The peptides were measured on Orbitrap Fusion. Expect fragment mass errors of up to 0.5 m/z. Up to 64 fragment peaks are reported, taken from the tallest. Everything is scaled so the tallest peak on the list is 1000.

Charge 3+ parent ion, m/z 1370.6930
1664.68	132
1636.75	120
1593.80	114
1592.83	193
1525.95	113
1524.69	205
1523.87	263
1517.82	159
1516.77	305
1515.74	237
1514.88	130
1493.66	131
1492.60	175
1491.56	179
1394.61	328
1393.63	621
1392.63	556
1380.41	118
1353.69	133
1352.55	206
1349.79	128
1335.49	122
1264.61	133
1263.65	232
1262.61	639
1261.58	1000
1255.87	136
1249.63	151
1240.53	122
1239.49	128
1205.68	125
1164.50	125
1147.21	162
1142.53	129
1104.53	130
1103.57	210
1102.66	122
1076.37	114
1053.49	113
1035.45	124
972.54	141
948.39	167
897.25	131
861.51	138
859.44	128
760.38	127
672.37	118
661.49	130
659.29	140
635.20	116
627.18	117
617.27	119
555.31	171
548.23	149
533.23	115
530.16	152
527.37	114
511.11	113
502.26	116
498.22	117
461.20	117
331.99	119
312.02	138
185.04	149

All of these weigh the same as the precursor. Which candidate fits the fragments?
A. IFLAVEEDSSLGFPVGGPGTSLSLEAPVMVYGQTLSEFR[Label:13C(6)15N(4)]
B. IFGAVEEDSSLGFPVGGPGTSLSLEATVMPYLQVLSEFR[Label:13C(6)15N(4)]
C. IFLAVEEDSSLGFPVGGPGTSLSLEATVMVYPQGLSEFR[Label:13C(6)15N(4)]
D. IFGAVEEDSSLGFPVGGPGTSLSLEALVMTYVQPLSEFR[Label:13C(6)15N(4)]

Candidate B, IFGAVEEDSSLGFPVGGPGTSLSLEATVMPYLQVLSEFR[Label:13C(6)15N(4)]. b and y ions with a match: 7 for A, 20 for B, 7 for C and 17 for D.

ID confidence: secure, 99%
Peak labels:
185.04 y1
331.99 y2
461.20 y3
548.23 y4
760.38 y6
1164.50 y9
1261.58 y10
1392.63 y11
1592.83 y13
1053.49 y18++
617.27 b6
948.39 b9
1035.45 b10
1352.55 b13
530.16 y4-H2O
1262.61 y10 isotope
1353.69 b13 isotope
1593.80 y13 isotope